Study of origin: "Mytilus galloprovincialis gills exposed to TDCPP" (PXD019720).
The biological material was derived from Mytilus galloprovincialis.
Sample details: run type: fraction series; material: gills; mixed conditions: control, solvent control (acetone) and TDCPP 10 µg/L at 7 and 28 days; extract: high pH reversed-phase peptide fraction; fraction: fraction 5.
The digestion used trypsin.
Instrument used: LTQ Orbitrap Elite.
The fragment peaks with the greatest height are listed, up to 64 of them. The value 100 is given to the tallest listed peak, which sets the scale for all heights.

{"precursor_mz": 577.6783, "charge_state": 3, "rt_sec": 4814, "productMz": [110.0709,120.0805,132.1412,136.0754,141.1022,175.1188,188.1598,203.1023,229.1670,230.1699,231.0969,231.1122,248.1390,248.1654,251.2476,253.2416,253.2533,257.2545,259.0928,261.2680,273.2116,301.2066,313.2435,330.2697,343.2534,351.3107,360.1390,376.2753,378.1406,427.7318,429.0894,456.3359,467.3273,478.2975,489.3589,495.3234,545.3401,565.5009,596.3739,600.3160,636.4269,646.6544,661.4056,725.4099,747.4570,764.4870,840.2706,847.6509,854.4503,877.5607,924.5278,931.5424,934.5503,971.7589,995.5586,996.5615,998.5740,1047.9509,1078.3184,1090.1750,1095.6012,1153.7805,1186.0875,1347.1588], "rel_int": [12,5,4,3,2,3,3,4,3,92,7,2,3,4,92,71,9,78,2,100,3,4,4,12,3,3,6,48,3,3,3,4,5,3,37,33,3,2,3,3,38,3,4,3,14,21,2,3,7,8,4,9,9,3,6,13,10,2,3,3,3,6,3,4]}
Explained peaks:
- y1, 376.2753
- y2, 489.3589
- y3, 636.4269
- y4, 764.4870
- b2, 495.3234
- b2^2, 248.1654
- b3, 596.3739
- b4, 725.4099
- b5, 854.4503
- b5^2, 427.7318
- b7, 1095.6012
- y4-NH3, 747.4570
- b2-NH3, 478.2975
- a1, 330.2697
- a2, 467.3273
- TEE internal, 360.1390
- Imm-H, 110.0709
- Imm-F, 120.0805
- whole tag, 230.1699
Top candidate: K[+229.1629]HTEEIQFLK[+229.1629] - possible, 60%; or [+229.1629]-KHTEEIQFLK[+229.1629] - possible, 40%